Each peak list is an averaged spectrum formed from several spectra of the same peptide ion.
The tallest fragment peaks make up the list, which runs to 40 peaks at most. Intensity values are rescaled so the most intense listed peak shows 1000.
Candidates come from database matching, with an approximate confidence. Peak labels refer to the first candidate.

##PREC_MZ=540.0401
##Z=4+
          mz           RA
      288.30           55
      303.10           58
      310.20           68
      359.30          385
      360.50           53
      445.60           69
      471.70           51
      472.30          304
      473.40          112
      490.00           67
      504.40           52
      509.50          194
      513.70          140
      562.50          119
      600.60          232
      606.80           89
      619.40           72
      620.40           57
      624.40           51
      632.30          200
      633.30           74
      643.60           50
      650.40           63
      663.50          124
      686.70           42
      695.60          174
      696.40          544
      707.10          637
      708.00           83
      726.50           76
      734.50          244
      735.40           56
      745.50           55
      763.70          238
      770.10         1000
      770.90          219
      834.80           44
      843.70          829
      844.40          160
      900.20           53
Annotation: {"288.30": "y2", "310.20": "y5(2+)", "359.30": "y3", "472.30": "y4", "509.50": "y14(3+)", "513.70": "b14(3+)", "600.60": "b16(3+)", "606.80": "y11(2+)", "619.40": "y5", "632.30": "b5", "633.30": "b5 M+1", "650.40": "b11(2+)", "663.50": "y12(2+)", "707.10": "y13(2+)", "734.50": "b13(2+)", "745.50": "b6", "763.70": "y14(2+)", "770.10": "b14(2+)", "843.70": "b15(2+)", "900.20": "b16(2+)"}
Top candidate: NDRFVISLC[Carbamidomethyl]HGPAAFLALR
P(correct): 0.99
Alternatives: none close
Mods: carbamidomethylation on C9
Matched intensity: 70%
Protein's organism: Escherichia coli
Order not fixed by the main ion series: N1-V5, C9-G11, P12-A13, L18-R19

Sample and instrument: organism=Escherichia coli. Fragmentation by CID. Fragment masses are of low resolution, good to about 0.5 m/z.